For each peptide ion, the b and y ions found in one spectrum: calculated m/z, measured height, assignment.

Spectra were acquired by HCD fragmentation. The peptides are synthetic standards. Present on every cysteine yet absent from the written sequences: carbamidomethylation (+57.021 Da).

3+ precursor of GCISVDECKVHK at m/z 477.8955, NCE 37
147.113 25 y1
218.059 100 b2
284.172 47 y2
331.143 2 b3
336.187 4 y5^2
383.240 19 y3
400.708 4 y6^2
418.175 4 b4
458.221 24 y7^2
507.755 16 y8^2
511.335 12 y4
517.244 4 b5
551.271 34 y9^2
607.814 6 y10^2
632.271 29 b6
671.366 22 y5
800.408 22 y6
915.435 67 y7
1014.504 11 y8
1101.536 14 y9

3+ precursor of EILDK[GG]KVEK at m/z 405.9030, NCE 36
147.113 100 y1
243.134 7 b2
252.163 2 y4^2
276.155 55 y2
356.218 2 b3
373.232 24 y5^2
375.224 69 y3
430.745 18 y6^2
487.287 20 y7^2
503.319 79 y4
745.457 17 y5
860.484 30 y6

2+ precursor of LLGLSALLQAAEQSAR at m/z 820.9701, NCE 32
175.119 14 y1
227.175 23 b2
246.156 5 y2
284.197 50 b3
333.188 5 y3
461.247 15 y4
555.350 23 b6
590.289 13 y5
661.326 28 y6
668.434 10 b7
732.363 46 y7
860.422 69 y8
973.506 100 y9
1086.590 50 y10
1157.627 37 y11
1244.659 70 y12
1414.765 29 y14

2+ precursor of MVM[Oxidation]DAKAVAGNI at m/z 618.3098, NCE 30
132.102 49 y1
231.116 100 b2
246.145 41 y2
303.166 28 y3
374.203 19 y4
378.152 35 b3
493.179 19 b4
503.255 10 y10^2
552.762 21 b11^2
564.216 30 b5
672.404 18 y7
743.441 19 y8
763.348 26 b7
858.468 46 y9
862.416 44 b8
933.453 25 b9
990.475 21 b10
1005.503 77 y10
1104.518 19 b11

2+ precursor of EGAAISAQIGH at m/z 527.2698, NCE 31
156.077 42 y1
187.071 15 b2
213.098 29 y2
258.108 24 b3
326.182 22 y3
329.146 22 b4
363.201 4 y7^2
442.230 3 b5
454.241 7 y4
525.278 18 y5
529.262 1 b6
612.310 100 y6
725.394 33 y7
796.431 17 y8
867.468 4 y9
898.463 1 b10
924.490 2 y10

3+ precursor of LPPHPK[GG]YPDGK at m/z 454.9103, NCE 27
147.113 3 y1
204.134 38 y2
211.144 12 b2
319.161 1 y3
411.211 2 y6^2
416.214 11 y4
445.256 4 b4
459.738 32 y7^2
528.267 28 y8^2
576.793 88 y9^2
579.277 7 y5
580.298 3 b9^2
625.320 100 y10^2
821.415 2 y6
918.468 56 y7
1055.527 1 y8

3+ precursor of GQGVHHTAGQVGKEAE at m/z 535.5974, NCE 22
148.060 14 y1
186.087 33 b2
219.098 6 y2
243.109 6 b3
308.651 2 b6^2
316.666 5 y6^2
342.177 5 b4
348.140 2 y3
359.175 11 b7^2
380.695 10 y7^2
394.694 36 b8^2
409.206 4 y8^2
423.204 10 b9^2
444.725 2 y9^2
476.235 2 y4
479.236 4 b5
487.234 58 b10^2
495.249 4 y10^2
533.257 52 y5
536.768 60 b11^2
563.778 8 y11^2
565.279 6 b12^2
616.295 5 b6
629.326 4 b13^2
632.325 55 y6
681.842 6 y13^2
693.847 10 b14^2
710.352 100 y14^2
717.343 2 b7
729.366 18 b15^2
760.384 3 y7
788.380 4 b8
817.405 18 y8
845.401 4 b9
888.442 5 y9
973.460 3 b10